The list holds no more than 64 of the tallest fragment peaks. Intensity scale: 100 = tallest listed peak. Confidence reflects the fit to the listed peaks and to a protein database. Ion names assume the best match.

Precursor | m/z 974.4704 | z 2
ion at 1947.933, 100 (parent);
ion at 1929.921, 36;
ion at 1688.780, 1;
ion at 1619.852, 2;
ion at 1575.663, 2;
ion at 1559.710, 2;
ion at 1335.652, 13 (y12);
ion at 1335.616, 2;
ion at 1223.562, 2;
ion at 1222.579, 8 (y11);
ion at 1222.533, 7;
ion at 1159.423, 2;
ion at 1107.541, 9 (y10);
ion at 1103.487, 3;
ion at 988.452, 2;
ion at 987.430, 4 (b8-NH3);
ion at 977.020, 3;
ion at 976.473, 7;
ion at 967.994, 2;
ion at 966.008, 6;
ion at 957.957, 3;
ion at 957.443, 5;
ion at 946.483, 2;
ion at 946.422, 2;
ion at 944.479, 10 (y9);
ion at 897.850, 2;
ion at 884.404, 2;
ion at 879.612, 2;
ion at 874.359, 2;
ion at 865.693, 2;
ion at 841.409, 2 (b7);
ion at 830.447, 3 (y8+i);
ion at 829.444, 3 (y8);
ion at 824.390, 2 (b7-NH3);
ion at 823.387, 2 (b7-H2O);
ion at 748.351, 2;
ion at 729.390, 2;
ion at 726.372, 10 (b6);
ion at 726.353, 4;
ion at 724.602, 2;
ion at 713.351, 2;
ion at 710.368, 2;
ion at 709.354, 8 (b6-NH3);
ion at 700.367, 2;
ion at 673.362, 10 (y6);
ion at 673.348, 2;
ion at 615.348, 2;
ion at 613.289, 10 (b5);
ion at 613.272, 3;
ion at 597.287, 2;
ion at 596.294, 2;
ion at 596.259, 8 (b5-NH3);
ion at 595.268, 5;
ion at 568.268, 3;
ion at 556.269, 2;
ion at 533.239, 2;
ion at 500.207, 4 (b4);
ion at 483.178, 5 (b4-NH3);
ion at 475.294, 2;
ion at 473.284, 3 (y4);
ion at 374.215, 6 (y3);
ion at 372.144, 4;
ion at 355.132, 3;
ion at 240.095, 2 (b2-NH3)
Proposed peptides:
* QQDQLIDYDGVAEVAQR (99%)
Formula: C82H130N24O31 | Mass error: -3.7 ppm | Bonds covered: 9 of 16 | Source protein: Serine hydroxymethyltransferase (glyA, Q9A8J6) | Position in protein: 156-172 | Precursor neutral mass: 1946.926 Da

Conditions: The sample was sourced from Caulobacter vibrioides. The sample: material: whole cells (total protein fraction). Proteolysis: trypsin. The peptides were measured on timsTOF Pro.